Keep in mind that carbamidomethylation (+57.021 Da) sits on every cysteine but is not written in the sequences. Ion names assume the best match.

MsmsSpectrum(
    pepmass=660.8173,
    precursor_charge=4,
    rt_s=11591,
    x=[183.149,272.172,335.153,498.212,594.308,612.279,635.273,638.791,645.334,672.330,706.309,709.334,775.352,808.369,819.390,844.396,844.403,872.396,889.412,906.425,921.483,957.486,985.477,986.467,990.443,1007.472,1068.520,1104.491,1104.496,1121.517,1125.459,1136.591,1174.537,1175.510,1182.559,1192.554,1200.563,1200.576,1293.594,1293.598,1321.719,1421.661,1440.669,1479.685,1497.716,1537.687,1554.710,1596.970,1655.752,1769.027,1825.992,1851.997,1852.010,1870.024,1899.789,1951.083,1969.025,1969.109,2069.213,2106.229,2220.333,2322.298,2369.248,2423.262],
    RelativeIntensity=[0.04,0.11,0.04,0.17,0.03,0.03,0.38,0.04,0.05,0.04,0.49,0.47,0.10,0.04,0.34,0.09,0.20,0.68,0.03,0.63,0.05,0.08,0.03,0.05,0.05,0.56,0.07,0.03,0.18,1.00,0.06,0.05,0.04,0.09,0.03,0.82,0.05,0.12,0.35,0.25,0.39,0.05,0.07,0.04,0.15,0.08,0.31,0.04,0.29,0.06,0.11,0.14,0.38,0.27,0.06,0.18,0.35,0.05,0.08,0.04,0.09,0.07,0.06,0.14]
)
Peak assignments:
m/z 1121.517: y9
m/z 1192.554: y10
m/z 872.396: b7
m/z 906.425: y7
m/z 1007.472: y8
m/z 706.309: y5
m/z 709.334: b6
m/z 635.273: y4
m/z 819.390: y6
m/z 1554.710: y14
m/z 1655.752: y15
m/z 1293.598: y11
m/z 844.403: a7
m/z 498.212: y3
m/z 1200.576: b11
m/z 1537.687: y14-17
m/z 957.486: a8
m/z 1440.669: y12
m/z 1068.520: b9-18
m/z 645.334: b6-64
m/z 990.443: y8-17
m/z 921.483: b8-64
m/z 1479.685: y13-18
m/z 335.153: y2
m/z 1174.537: y10-18
m/z 183.149: a2
m/z 638.791: y11-17^2
m/z 985.477: b8
m/z 1104.491: y9-17
m/z 1182.559: b11-18
m/z 594.308: b5
Proposed peptides:
1. PIVM[Oxidation]HDYLTGGFTANTSLAHYCR, probability 0.85
Mods: oxidation on M4 | Calculated monoisotopic mass: 2639.2261 Da | Taxon: Physcomitrium patens | Order taken from the database: P1-H5, C22-R23

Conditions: Source organism: Physcomitrium patens. The protease here was trypsin. Measurements were performed with LTQ Orbitrap Velos as the instrument.